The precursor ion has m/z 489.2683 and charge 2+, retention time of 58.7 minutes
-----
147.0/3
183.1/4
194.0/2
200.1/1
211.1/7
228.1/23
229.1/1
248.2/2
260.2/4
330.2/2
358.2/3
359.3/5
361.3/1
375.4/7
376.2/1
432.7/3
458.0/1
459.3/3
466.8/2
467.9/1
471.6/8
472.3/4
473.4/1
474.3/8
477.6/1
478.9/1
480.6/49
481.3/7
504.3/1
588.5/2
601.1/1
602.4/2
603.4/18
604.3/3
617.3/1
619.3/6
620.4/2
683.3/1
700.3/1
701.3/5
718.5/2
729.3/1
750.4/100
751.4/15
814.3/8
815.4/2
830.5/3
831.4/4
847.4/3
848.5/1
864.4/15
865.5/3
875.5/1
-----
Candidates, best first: {"LNFEDVIK": 0.99}
PTMs: none | Monoisotopic mass: 976.5229 Da | Species: Clostridioides difficile | Order not shown by the fragments: none
Annotation:
147.0 → y1 +K
260.2 → y2 +I
359.3 → y3 +V
474.3 → y4 +D
603.4 → y5 +E
750.4 → y6 +F
864.4 → y7 +N
432.7 → y7 2+
228.1 → b2 +LN
619.3 → b5 +FED
831.4 → b7 +VI
847.4 → y7-NH3
211.1 → b2-NH3
358.2 → b3-NH3
701.3 → b6-NH3
814.3 → b7-NH3
480.6 → prec-H2O 2+
604.3 → y5 iso1
620.4 → b5 iso1
751.4 → y6 iso1
815.4 → b7-NH3 iso1
848.5 → y7-NH3 iso1
865.5 → y7 iso1

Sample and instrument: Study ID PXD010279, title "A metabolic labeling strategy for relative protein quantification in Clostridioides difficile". Sample: Clostridioides difficile 630. Sample details: strain: 630Δerm; material: cells; extract: cytosolic protein fraction; medium: brain heart infusion (BHI) complex medium; time: late exponential phase; internal standard: 15N-labelled cells grown on 15N-CDCM. Digested with trypsin. Acquired on LTQ Orbitrap Velos with CID. Fragment masses are of low resolution, good to about 0.5 m/z.